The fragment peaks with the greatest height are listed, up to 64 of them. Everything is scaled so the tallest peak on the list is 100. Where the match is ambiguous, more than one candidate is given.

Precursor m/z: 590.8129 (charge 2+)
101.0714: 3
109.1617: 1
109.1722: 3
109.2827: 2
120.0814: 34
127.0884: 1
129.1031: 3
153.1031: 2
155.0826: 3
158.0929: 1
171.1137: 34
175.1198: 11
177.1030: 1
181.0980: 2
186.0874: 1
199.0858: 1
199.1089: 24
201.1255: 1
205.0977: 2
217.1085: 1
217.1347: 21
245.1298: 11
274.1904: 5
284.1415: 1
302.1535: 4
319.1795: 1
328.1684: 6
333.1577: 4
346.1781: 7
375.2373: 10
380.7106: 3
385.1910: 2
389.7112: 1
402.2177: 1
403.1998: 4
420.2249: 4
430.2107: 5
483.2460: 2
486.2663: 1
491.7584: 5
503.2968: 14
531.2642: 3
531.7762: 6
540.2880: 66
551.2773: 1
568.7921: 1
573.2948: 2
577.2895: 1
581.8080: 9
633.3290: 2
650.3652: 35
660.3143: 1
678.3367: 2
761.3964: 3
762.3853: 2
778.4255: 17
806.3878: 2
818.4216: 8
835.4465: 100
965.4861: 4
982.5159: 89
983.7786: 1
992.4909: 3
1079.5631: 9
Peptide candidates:
1) TPFGQFQTVR, probability 0.99
Modifications: none | Precursor error: +6.4 ppm | Explained intensity: 93% | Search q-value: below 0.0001 | Protein's organism: Acididesulfobacillus acetoxydans | Residues the ladder does not order: none
Annotation: y7 = 835.4465, y8 = 982.5159, y9²⁺ = 540.2880, y5 = 650.3652, imm(F) = 120.0814, a2 = 171.1137, b2 = 199.1089, internal PF-CO = 217.1347, y6 = 778.4255, y4 = 503.2968, internal PF = 245.1298, y1 = 175.1198, y3 = 375.2373, parent-H2O²⁺ = 581.8080, y9 = 1079.5631, y7-NH3 = 818.4216, b3 = 346.1781, y9-NH3²⁺ = 531.7762, b3-H2O = 328.1684, internal PFGQ = 430.2107, y8²⁺ = 491.7584, y2 = 274.1904, internal PFG = 302.1535, y8-NH3 = 965.4861, internal FGQ = 333.1577, b4 = 403.1998, y6-NH3 = 761.3964, b5 = 531.2642, imm(Q) = 101.0714, y6-H2O²⁺ = 380.7106, b2-H2O = 181.0980, b4-H2O = 385.1910, b7 = 806.3878, y8-NH3²⁺ = 483.2460, internal FG = 205.0977, y4-NH3 = 486.2663, b6-H2O = 660.3143, internal GQ = 186.0874, y1-NH3 = 158.0929, internal TV = 201.1255, internal FG-CO = 177.1030

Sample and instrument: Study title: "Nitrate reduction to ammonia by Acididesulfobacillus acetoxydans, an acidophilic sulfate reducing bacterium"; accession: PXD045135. The sample originates from Acididesulfobacillus acetoxydans. Recorded for this sample: strain: DSM 29876; material: cells; medium: anoxic basal medium with glycerol and yeast extract; time: mid-exponential phase; treatment: sulfate as electron acceptor (20 mM sulfate). Proteins were subjected to digestion with trypsin. For these measurements the instrument was Orbitrap Exploris 480 and fragmentation was done by HCD.